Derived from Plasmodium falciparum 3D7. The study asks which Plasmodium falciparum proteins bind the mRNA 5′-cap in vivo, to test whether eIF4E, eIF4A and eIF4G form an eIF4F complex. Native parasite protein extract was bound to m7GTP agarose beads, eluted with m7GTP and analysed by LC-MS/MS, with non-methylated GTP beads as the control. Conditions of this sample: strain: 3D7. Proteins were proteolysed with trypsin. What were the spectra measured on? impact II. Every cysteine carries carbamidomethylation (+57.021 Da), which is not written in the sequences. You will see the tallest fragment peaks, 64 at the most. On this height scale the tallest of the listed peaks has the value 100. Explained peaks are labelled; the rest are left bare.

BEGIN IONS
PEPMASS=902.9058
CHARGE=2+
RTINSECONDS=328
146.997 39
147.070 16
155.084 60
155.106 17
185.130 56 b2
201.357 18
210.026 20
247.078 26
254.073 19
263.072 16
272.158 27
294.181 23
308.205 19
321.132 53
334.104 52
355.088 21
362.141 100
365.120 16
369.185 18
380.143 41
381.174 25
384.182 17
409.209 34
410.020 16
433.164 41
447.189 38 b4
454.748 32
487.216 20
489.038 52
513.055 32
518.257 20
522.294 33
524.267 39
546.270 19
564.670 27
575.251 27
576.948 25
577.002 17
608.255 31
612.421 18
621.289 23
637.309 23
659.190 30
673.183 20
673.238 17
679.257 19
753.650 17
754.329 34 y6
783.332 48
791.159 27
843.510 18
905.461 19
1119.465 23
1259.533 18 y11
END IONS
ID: IAM[Oxidation]DVAASEFYNSENK (fairly high, 90%)
Elemental formula: C77H117N19O29S; Theoretical neutral mass: 1803.7985 Da; Error: -0.8 ppm; Intensity explained: 9%; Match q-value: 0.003; Protein: Enolase (ENO, Q8IJN7); Protein's organism: Plasmodium falciparum; Measured neutral mass: 1803.797 Da